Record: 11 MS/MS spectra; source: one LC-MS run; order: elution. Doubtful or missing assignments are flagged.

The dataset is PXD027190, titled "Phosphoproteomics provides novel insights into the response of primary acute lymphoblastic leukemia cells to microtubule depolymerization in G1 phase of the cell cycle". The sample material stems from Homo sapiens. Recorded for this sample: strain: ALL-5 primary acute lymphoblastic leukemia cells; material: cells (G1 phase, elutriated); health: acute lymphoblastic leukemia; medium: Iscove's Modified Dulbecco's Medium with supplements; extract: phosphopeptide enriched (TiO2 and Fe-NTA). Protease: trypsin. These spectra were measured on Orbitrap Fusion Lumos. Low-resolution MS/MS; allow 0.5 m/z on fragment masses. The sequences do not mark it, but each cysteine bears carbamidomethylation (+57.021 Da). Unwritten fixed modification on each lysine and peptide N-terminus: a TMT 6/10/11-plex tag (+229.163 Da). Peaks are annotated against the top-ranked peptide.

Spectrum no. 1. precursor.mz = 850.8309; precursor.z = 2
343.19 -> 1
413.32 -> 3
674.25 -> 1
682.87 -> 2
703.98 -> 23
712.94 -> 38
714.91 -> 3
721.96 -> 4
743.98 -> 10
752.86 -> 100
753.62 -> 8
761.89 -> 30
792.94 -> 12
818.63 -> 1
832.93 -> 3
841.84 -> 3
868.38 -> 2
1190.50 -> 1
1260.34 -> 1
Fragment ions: y(3) (343.19), b(3)-H3PO4 (413.32), b(11)-H3PO4^2 (714.91), precursor-H2O^2 (841.84), b(6) (868.38), b(9)-H3PO4 (1260.34)
Proposed peptide: GGS(+79.97)GYHS(+79.97)RS(+79.97)PAR (0.80)

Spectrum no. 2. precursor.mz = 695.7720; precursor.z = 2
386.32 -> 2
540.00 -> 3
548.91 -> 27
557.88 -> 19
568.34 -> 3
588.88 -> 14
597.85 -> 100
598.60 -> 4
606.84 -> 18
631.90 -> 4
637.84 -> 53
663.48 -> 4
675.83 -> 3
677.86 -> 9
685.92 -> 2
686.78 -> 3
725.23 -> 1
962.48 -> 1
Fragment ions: b(1) (386.32), b(3)-H3PO4 (568.34), precursor-H2O^2 (686.78), y(5) (725.23), b(5) (962.48)
Proposed peptide: RS(+79.97)IS(+79.97)ESS(+79.97)R (0.35); RS(+79.97)IS(+79.97)ES(+79.97)SR (0.30); RS(+79.97)ISES(+79.97)S(+79.97)R (0.20)
Same sequence; the site is what is uncertain.
Protein match: Pinin (PNN, Q9H307)
Location: 689-696

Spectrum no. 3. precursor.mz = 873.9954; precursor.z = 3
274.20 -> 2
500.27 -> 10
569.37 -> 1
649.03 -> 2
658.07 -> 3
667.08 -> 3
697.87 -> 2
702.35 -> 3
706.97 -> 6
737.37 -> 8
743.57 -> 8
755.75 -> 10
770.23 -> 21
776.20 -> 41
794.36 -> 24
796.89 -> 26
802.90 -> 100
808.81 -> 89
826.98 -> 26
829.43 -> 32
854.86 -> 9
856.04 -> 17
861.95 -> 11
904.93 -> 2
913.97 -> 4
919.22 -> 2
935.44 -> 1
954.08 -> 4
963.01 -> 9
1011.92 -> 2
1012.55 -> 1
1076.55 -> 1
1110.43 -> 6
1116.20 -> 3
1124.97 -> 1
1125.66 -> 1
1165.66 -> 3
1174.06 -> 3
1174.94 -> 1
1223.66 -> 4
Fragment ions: y(2) (274.20), y(4) (500.27), y(5)-H3PO4 (569.37), y(5) (667.08), b(10)^2 (702.35), y(11)-H3PO4^2 (706.97), y(11)^2 (755.75), b(12)-H3PO4^2 or b(5)-NH3 (794.36), y(13)^2 (861.95), b(8) (1110.43), b(17)^2 (1174.06), b(18)^2 (1223.66)
Proposed peptide: GQS(+79.97)QTSPDHRS(+79.97)DTS(+79.97)S(+79.97)PEVR (0.25); GQSQTS(+79.97)PDHRS(+79.97)DTS(+79.97)S(+79.97)PEVR (0.25); GQSQT(+79.97)SPDHRS(+79.97)DTS(+79.97)S(+79.97)PEVR (0.15); GQS(+79.97)QTSPDHRS(+79.97)DT(+79.97)SS(+79.97)PEVR (0.10)
Same sequence; the site is what is uncertain.

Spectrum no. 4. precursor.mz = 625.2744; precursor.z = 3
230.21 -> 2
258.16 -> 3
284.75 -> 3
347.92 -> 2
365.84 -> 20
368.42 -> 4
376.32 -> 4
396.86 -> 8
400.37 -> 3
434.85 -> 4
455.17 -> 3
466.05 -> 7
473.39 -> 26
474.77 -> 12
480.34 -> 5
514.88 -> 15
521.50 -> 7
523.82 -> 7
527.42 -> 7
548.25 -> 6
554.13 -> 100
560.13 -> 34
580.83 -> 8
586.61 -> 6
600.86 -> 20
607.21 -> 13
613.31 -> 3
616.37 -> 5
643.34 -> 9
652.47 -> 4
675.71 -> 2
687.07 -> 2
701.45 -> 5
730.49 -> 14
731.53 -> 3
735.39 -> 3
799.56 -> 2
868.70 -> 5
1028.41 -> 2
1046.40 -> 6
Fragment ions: b(3)-H3PO4^2 (284.75), y(4)^2 (365.84), b(4)-H3PO4^2 (368.42), y(1) (376.32), b(5)-H3PO4^2 (396.86), y(5)-H3PO4^2 (400.37), y(2) (473.39), b(6)-H2O^2 (480.34), y(7)^2 (521.50), b(7)-H3PO4^2 (523.82), y(3)-NH3 (616.37), y(4) (730.49), y(4)+i (731.53), b(4)-H3PO4 (735.39), y(5)-H3PO4 (799.56), b(7)-H3PO4 (1046.40)
Proposed peptide: RS(+79.97)LS(+79.97)GSS(+79.97)PCPK (0.75); RS(+79.97)LS(+79.97)GS(+79.97)SPCPK (0.20)
Same sequence; the site is what is uncertain.
Protein match: Serine/arginine repetitive matrix protein 2 (SRRM2, Q9UQ35)
Location: 777-787

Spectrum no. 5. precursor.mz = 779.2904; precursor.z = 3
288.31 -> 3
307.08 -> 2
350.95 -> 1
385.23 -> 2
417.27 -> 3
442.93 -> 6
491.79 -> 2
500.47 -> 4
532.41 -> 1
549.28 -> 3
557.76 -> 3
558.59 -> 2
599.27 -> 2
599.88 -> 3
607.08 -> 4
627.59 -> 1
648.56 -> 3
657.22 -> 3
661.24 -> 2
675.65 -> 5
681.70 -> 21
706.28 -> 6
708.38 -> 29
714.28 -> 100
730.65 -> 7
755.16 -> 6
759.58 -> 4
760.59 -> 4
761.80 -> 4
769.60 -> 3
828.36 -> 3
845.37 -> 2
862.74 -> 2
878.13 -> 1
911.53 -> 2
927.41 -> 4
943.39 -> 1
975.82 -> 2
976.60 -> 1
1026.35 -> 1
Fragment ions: y(2) (288.31), b(5)-H3PO4^2 (385.23), y(3) (417.27), b(6)-H3PO4^2 (442.93), b(6)^2 (491.79), b(7)^2 (549.28), b(8)-H3PO4^2 (557.76), b(8)^2 (607.08), b(9)-H3PO4^2 (648.56), b(5)-H3PO4 (769.60), y(6) (828.36), y(7)-H3PO4 (845.37), y(8)-H3PO4 (1026.35)
Proposed peptide: RNSIS(+79.97)DDDT(+79.97)DS(+79.97)EDELR (0.60); RNS(+79.97)ISDDDT(+79.97)DS(+79.97)EDELR (0.30)
Same sequence; the site is what is uncertain.
Protein match: Nucleolar protein 8 (NOL8, Q76FK4)
Location: 294-309

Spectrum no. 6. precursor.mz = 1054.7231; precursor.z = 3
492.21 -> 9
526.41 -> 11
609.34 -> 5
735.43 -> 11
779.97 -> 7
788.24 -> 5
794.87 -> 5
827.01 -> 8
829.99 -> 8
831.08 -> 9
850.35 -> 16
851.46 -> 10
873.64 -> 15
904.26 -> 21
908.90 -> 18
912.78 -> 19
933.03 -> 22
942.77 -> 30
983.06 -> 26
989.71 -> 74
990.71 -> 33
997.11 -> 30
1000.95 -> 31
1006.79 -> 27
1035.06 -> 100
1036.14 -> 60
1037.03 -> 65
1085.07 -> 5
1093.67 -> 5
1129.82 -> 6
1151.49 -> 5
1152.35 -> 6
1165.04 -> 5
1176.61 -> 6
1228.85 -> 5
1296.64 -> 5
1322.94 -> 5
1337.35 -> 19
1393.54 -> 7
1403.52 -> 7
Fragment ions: y(4) (492.21), b(3) (526.41), b(4)-H3PO4 (609.34), y(7) (735.43), y(16)^2 (827.01), y(8) (850.35), y(8)+i (851.46), b(14)-H2O^2 (904.26), b(15)-H2O^2 (933.03), b(16)^2 (1006.79), y(20)-H2O^2 (1085.07), y(20)^2 (1093.67), y(21)^2 (1129.82), y(11) (1151.49), b(9) (1176.61), y(23)^2 (1228.85), y(13) or b(24)-H3PO4^2 (1337.35)
Proposed peptide: QPAT(+79.97)PTAAES(+79.97)S(+79.97)EGEGEEGDDGGETESR (0.50); QPAT(+79.97)PT(+79.97)AAES(+79.97)SEGEGEEGDDGGETESR (0.15); QPAT(+79.97)PT(+79.97)AAESS(+79.97)EGEGEEGDDGGETESR (0.15); QPATPT(+79.97)AAES(+79.97)S(+79.97)EGEGEEGDDGGETESR (0.05)
Same sequence; the site is what is uncertain.
Protein match: ATPase WRNIP1 (WRNIP1, Q96S55)
Location: 82-108

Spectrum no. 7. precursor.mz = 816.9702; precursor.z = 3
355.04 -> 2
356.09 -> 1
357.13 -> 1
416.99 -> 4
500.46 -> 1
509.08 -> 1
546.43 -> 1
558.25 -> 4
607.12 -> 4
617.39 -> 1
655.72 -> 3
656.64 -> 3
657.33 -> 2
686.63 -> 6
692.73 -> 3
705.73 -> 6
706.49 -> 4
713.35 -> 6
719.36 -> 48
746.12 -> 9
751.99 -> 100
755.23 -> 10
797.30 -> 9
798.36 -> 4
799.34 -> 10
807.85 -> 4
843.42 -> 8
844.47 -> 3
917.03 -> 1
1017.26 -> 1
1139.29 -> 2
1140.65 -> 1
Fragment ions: y(3) (416.99), b(9)-H3PO4^2 (607.12), b(9)^2 (655.72), y(6) (746.12), b(11)-H3PO4^2 (755.23), y(9) (1139.29)
Proposed peptide: GRGPPS(+79.97)S(+79.97)S(+79.97)DS(+79.97)EPEAELER (0.80)

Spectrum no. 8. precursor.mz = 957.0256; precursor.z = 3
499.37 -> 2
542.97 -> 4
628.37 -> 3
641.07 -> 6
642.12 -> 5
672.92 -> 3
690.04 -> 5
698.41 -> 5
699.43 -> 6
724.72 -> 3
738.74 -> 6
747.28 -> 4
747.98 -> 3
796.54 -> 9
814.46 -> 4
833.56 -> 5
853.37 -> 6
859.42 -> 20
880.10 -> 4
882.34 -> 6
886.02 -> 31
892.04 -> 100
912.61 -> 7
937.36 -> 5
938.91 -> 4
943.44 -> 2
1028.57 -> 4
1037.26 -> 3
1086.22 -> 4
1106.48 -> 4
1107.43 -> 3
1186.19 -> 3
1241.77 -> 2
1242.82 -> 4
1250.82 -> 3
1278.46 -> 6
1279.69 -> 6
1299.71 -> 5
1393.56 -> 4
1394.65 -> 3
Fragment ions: y(4) (499.37), y(5) (628.37), b(10)-H3PO4^2 (690.04), y(6) (699.43), b(11)^2 (796.54), y(7) (814.46), b(13)-H3PO4^2 (833.56), b(13)^2 (882.34), y(16)^2 (938.91), y(8) (943.44), b(15)^2 (1028.57), y(9) (1106.48), y(9)+i (1107.43), y(11) (1278.46), y(12) (1393.56), y(12)+i (1394.65)
Proposed peptide: GRS(+79.97)SES(+79.97)S(+79.97)CGVDGDYEDAELNPR (0.25); GRSS(+79.97)ES(+79.97)S(+79.97)CGVDGDYEDAELNPR (0.25); GRS(+79.97)S(+79.97)ESS(+79.97)CGVDGDYEDAELNPR (0.20); GRS(+79.97)S(+79.97)ES(+79.97)SCGVDGDYEDAELNPR (0.15)
Same sequence; the site is what is uncertain.
Protein match: Breakpoint cluster region protein (BCR, P11274)
Location: 233-254

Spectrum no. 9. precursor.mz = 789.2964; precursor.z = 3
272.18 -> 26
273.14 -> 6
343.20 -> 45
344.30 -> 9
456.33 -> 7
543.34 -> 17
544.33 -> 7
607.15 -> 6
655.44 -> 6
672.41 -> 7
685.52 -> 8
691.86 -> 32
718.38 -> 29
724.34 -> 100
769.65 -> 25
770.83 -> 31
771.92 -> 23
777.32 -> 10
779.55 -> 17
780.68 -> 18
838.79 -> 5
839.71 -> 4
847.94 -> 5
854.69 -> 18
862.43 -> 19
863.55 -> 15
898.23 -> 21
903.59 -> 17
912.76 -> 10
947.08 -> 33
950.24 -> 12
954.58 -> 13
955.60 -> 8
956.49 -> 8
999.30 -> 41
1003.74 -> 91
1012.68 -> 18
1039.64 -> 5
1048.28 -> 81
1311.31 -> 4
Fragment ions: y(2) (272.18), y(3) (343.20), y(4) (456.33), y(5) (543.34), y(5)+i (544.33), b(8)-H3PO4^2 (607.15), y(6)-NH3 (655.44), y(6) (672.41), b(11)-H2O^2 (838.79), b(11)^2 (847.94), b(5) (862.43), b(12)-H2O^2 (903.59), b(12)^2 (912.76), b(13)-H2O^2 (947.08), b(15)-H3PO4^2 (999.30), b(14)-H2O^2 (1003.74), b(14)^2 (1012.68), b(15)^2 (1048.28), b(8) (1311.31)
Proposed peptide: M(+15.99)NEEIS(+79.97)S(+79.97)DSES(+79.97)ESLAPR (0.35); M(+15.99)NEEIS(+79.97)S(+79.97)DS(+79.97)ESESLAPR (0.30); M(+15.99)NEEISS(+79.97)DS(+79.97)ES(+79.97)ESLAPR (0.15); M(+15.99)NEEIS(+79.97)SDS(+79.97)ES(+79.97)ESLAPR (0.10)
Same sequence; the site is what is uncertain.
Protein match: U3 small nucleolar RNA-interacting protein 2 (RRP9, O43818)
Location: 45-61

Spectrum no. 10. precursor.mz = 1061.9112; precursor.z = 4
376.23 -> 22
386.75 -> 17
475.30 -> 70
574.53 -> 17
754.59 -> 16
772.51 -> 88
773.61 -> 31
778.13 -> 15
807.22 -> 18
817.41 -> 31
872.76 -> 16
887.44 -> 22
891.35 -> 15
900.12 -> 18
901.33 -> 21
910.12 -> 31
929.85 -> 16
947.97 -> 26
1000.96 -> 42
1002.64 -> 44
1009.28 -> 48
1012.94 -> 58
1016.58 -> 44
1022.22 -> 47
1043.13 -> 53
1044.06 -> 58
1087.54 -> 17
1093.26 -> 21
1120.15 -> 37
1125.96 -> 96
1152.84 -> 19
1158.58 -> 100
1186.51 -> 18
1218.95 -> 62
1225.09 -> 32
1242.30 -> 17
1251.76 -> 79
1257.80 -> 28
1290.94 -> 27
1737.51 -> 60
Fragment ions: y(1) (376.23), y(5)^2 (386.75), y(2) (475.30), y(3) (574.53), y(5) (772.51), y(5)+i (773.61), b(5) (817.41), y(6) (887.44), b(12)^2 (900.12), b(21)^3 (1000.96), y(7) (1002.64), b(14)^2 (1022.22), b(24)^3 (1120.15), b(25)-H3PO4^3 (1125.96), b(25)^3 (1158.58), b(28)^3 or b(29)-H3PO4^3 (1257.80), b(25)^2 (1737.51)
Proposed peptide: VDEEDS(+79.97)DEES(+79.97)HHDEM(+15.99)S(+79.97)EQEEELEDDPTVVK (0.70)

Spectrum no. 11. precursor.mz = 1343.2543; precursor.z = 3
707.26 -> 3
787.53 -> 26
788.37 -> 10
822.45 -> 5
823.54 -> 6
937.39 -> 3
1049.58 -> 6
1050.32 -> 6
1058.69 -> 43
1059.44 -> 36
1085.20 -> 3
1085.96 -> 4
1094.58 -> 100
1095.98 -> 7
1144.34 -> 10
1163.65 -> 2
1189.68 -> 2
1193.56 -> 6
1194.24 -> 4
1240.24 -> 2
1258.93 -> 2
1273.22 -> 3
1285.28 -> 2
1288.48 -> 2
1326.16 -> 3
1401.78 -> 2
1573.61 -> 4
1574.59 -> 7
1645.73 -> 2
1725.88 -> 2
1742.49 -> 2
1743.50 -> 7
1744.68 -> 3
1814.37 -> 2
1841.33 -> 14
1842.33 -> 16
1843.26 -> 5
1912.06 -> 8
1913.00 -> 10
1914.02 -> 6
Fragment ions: y(6) (707.26), y(16)^2 (787.53), y(8) (937.39), y(9) (1050.32), y(22)^2 (1058.69), y(12)-NH3 (1288.48), y(16) (1573.61), b(14) (1742.49), b(15) (1841.33), b(15)+i (1842.33)
Proposed peptide: LAS(+79.97)PS(+79.97)GS(+79.97)TSSGLEVVAPEGTSAPGGGPGTLDDSATICR (0.25); LAS(+79.97)PSGS(+79.97)T(+79.97)SSGLEVVAPEGTSAPGGGPGTLDDSATICR (0.15); LAS(+79.97)PS(+79.97)GST(+79.97)SSGLEVVAPEGTSAPGGGPGTLDDSATICR (0.15); LASPS(+79.97)GS(+79.97)TS(+79.97)SGLEVVAPEGTSAPGGGPGTLDDSATICR (0.05)
Same sequence; the site is what is uncertain.